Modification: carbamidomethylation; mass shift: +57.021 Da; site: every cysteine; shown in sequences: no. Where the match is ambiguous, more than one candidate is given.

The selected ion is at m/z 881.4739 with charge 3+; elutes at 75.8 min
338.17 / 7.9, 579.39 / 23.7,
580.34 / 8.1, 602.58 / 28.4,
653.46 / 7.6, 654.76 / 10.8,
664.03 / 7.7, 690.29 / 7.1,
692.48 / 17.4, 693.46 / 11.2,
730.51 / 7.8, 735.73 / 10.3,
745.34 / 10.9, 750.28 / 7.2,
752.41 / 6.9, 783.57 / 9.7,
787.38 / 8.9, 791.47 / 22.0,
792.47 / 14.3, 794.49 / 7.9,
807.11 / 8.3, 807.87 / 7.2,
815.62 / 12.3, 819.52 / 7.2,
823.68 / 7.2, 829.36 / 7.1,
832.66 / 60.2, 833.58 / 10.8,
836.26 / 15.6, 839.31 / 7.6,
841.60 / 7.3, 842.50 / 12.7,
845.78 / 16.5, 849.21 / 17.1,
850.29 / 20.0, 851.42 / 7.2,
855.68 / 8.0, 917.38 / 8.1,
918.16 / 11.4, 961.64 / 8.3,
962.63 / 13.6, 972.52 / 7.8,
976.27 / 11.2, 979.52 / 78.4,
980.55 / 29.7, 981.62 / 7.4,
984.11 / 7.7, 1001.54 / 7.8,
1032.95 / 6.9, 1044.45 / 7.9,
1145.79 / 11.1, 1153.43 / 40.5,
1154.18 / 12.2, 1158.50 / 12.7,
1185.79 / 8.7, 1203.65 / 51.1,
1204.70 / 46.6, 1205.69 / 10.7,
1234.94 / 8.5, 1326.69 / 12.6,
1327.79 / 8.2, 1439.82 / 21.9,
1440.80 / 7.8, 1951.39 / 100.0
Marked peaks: 338.17 is y2 | 579.39 is y4 | 692.48 is y5 | 791.47 is y6 | 1203.65 is y10 | 602.58 is y10^2+ | 832.66 is y14^2+ | 1158.50 is y20^2+ | 979.52 is b9 | 1326.69 is b12 | 664.03 is b12^2+ | 1439.82 is b13 | 976.27 is b18^2+ | 1153.43 is b21^2+ | 1234.94 is b22^2+ | 1185.79 is y10-H2O | 823.68 is y14-H2O^2+ | 961.64 is b9-H2O | 580.34 is y4 iso1 | 792.47 is y6 iso1 | 980.55 is b9 iso1 | 1204.70 is y10 iso1 | 1327.79 is b12 iso1 | 1440.80 is b13 iso1
Rank 1: QPTPELEAIPSYLPDTVVLQLYR
Est. probability: 90%
Formula: C122H192N28O37; Calculated monoisotopic mass: 2641.4003 Da; Error: -0.2 ppm; Bonds covered: 9 of 22; Measured neutral mass: 2641.400 Da; Order not fixed by the main ion series: Q1-T3, P4-I9, P10-Y12, P14-V17, Q20-L21

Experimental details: Origin (species): Trypanosoma cruzi Dm28c. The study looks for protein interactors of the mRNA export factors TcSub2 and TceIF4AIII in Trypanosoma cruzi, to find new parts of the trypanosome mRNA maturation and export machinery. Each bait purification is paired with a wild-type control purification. The sample: strain: Dm28c; genotype: wild type. Proteolysis was carried out with trypsin. The data come from LTQ Orbitrap XL ETD. Fragment m/z values are accurate only to about 0.5.